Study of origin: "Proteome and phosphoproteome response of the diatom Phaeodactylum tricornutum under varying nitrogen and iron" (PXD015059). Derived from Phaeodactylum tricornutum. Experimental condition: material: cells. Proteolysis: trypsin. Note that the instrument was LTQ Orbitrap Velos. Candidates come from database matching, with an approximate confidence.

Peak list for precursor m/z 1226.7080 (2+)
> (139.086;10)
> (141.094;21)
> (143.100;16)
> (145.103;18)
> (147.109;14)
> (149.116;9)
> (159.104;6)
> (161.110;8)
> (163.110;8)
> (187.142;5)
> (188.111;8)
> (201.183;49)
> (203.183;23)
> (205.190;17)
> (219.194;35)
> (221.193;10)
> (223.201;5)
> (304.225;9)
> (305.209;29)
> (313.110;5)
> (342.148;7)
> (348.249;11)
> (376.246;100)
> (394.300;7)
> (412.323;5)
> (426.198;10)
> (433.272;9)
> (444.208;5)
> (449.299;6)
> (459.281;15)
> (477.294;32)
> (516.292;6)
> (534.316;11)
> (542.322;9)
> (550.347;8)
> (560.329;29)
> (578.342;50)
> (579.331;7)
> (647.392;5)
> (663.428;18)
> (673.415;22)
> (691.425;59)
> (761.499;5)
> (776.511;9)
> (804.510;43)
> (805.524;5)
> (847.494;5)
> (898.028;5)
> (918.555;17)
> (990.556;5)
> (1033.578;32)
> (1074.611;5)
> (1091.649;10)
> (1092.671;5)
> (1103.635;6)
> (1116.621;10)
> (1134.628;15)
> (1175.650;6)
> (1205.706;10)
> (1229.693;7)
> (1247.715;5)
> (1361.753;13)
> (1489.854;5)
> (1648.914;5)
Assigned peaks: 1091.649 is y7, 1205.706 is y8 +N, 1648.914 is y12, 376.246 is b1 +(+304.21)-A, 477.294 is b2 +T, 578.342 is b3 +T, 691.425 is b4 +L, 804.510 is b5 +I, 918.555 is b6 +N, 1033.578 is b7 +D, 1134.628 is b8 +T, 1247.715 is b9 +I, 1361.753 is b10 +N, 459.281 is b2-18, 560.329 is b3-18, 673.415 is b4-18, 1116.621 is b8-18, 1229.693 is b9-18, 348.249 is a1, 449.299 is a2, 550.347 is a3, 663.428 is a4, 776.511 is a5, 444.208 is internal-INDT, 305.209 is intact tag
Call: (+304.21)-ATTLINDTINK(+304.21)LEGDLL (high)
Mods: an iTRAQ 8-plex tag on the N-terminus and an iTRAQ 8-plex tag on K11; Error: -1.3 ppm; Bonds covered: 10 of 16; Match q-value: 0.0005; Stretches of unproven order: K11-L17